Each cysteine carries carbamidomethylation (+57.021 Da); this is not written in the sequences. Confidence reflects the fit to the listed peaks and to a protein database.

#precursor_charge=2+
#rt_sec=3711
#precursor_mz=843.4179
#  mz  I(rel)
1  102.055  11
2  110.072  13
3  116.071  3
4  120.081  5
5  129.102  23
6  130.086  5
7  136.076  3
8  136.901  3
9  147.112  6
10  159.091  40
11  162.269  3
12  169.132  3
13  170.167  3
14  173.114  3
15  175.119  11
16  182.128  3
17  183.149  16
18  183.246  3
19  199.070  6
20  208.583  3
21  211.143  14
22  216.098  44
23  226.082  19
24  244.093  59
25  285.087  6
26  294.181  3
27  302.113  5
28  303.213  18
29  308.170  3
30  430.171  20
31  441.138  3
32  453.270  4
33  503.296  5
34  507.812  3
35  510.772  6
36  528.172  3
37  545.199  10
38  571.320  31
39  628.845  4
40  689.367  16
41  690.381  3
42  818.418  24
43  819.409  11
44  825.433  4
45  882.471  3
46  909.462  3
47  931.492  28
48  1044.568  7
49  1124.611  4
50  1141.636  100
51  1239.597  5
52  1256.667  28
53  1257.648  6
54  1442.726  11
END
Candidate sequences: {"NEWDPIIEWAEKR": "almost certain, 99%"}
Error: +0.2 ppm; Share of listed intensity explained: 78%; Cleavages seen: 10 of 12; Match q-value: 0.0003; Organism: Homo sapiens; Order not shown by the fragments: N1-E2, A10-E11
Matched peaks: 102.055 = Imm-E, 159.091 = Imm-W, 175.119 = y1, 183.149 = int. PI-CO, 211.143 = int. PI, 216.098 = a2, 226.082 = b2-H2O, 244.093 = b2, 302.113 = int. WD, 303.213 = y2, 430.171 = b3, 453.270 = int. PIIE, 503.296 = y4, 528.172 = b4-NH3, 545.199 = b4, 571.320 = y9^2+, 628.845 = y10^2+, 689.367 = y5, 818.418 = y6, 931.492 = y7, 1044.568 = y8, 1124.611 = y9-NH3, 1141.636 = y9, 1256.667 = y10, 1442.726 = y11

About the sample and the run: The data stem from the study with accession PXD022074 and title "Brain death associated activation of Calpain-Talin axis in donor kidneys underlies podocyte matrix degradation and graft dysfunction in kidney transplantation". The biological material was derived from Homo sapiens. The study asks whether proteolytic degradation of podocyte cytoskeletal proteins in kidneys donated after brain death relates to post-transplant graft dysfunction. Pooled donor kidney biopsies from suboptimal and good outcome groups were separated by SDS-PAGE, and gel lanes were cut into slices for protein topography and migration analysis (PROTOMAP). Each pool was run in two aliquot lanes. The sample: run type: fraction series; material: kidney cortex biopsy, pooled; fraction: gel slice 19. Proteins were digested with trypsin. MS instrument: Q Exactive HF.